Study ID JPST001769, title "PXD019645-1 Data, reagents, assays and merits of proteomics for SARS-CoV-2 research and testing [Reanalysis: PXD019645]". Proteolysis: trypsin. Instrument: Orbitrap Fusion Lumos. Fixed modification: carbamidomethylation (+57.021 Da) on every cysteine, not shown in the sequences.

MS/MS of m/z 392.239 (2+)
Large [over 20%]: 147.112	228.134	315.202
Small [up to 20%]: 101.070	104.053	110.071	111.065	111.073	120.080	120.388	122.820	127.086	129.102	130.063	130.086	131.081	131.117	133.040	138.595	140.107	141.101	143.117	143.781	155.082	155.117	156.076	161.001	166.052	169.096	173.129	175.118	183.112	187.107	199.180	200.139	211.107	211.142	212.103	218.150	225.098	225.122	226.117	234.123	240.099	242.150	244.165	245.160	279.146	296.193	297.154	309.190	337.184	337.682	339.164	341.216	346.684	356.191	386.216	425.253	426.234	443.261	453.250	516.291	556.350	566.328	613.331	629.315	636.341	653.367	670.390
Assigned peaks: 147.112 y_1 +K, 218.150 y_2 +A, 315.202 y_3 +P, 443.261 y_4 +Q, 556.350 y_5 +I, 670.390 y_6 +N, 228.134 b_2 +LN, 341.216 b_3 +I, 566.328 b_5 +QP, 129.102 y_1-H2O, 130.086 y_1-NH3, 425.253 y_4-H2O, 426.234 y_4-NH3, 653.367 y_6-NH3, 211.107 b_2-NH3, 200.139 a_2, 141.101 int(PA-CO), 169.096 int(PA), 226.117 int(QP), 242.150 int(IQ), 297.154 int(QPA), 356.191 int(NIQ), 101.070 imm Q
ID: LNIQPAK
Confidence: confident
Close rivals: none in contention
Modifications: none
Matched intensity: 65%
Bond coverage: 6 of 6
Measured neutral mass: 782.463 Da